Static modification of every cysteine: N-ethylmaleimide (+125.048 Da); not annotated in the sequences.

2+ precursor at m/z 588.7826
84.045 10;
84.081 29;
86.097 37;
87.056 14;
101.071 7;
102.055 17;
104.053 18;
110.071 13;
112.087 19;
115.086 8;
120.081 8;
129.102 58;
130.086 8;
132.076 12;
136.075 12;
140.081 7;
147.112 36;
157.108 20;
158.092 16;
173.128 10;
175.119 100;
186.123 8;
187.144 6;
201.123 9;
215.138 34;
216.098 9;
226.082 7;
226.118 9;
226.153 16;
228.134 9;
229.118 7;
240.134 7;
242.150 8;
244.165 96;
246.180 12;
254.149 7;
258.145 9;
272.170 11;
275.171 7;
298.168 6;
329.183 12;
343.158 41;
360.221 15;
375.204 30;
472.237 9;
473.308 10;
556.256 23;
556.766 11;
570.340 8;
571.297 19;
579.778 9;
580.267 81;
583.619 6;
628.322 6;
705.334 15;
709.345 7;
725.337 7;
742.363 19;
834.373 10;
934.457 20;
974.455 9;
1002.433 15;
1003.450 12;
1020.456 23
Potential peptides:
  RWEGVNMER (99%)
Modifications: none
Molecular formula: C49H77N17O15S
Calculated monoisotopic mass: 1175.5506 Da
Precursor mass error: +0.1 ppm
Matched intensity: 36%
Bond coverage: 6 of 8
Protein match: Electron transfer flavoprotein-ubiquinone oxidoreductase, mitochondrial (Etfdh, Q6UPE1)
Protein's organism: Rattus norvegicus
Residues whose order the peaks leave open: G4-V5, M7-E8
Peak identities: 175.119 -> y1 +R, 705.334 -> y6, 834.373 -> y7 +E, 1020.456 -> y8 +W, 472.237 -> b3 +RWE, 628.322 -> b5 +GV, 742.363 -> b6 +N, 1002.433 -> b8 +ME, 157.108 -> y1-18, 158.092 -> y1-17, 725.337 -> b6-17, 974.455 -> a8, 579.778 -> precursor-18^2, 580.267 -> precursor-17^2, 84.045 -> Imm-E-18, 87.056 -> Imm-N, 102.055 -> Imm-E, 104.053 -> Imm-M, 112.087 -> Imm-R-17

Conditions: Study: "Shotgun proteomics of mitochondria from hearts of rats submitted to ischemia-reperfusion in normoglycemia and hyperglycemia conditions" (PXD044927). Origin (species): Rattus norvegicus. Recorded for this sample: material: cardiac mitochondria; treatment: ex vivo ischemia-reperfusion; medium: hyperglycemic Krebs-Henseleit buffer. Proteolysis: trypsin. The peptides were measured on Q Exactive HF.